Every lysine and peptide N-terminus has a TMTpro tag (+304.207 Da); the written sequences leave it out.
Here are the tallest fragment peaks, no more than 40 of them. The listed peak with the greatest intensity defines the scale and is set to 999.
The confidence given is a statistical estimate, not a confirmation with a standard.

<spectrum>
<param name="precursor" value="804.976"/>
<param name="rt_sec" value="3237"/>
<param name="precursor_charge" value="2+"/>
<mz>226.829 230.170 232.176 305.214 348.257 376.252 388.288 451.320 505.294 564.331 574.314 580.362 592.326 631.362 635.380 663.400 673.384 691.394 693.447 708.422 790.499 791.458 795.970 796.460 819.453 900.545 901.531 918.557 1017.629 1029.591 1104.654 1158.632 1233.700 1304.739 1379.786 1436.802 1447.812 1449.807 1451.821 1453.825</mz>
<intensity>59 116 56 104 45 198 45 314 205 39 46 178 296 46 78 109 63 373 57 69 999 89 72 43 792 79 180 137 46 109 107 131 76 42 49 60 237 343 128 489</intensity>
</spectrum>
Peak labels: 451.320 [y1]; 580.362 [y2]; 693.447 [y3]; 790.499 [y4]; 918.557 [y5]; 1017.629 [y6]; 1104.654 [y7]; 1233.700 [y8]; 376.252 [b1]; 505.294 [b2]; 592.326 [b3]; 691.394 [b4]; 819.453 [b5]; 1029.591 [b7]; 1158.632 [b8]; 900.545 [y5-H2O]; 901.531 [y5-NH3]; 574.314 [b3-H2O]; 673.384 [b4-H2O]; 348.257 [a1]; 564.331 [a3]; 663.400 [a4]; 791.458 [a5]; 795.970 [prec-H2O++]; 796.460 [prec-NH3++]; 305.214 [cleaved tag]
Best match: AESVQPLEK
ID confidence: near certain
Also possible: -
Monoisotopic mass: 1607.9380 Da | Explained intensity: 73% | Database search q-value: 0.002 | Peptide ends: one end was not made by the enzyme

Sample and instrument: The peptides come from proteins digested with trypsin. Mass spectrometer used: Orbitrap Fusion Lumos.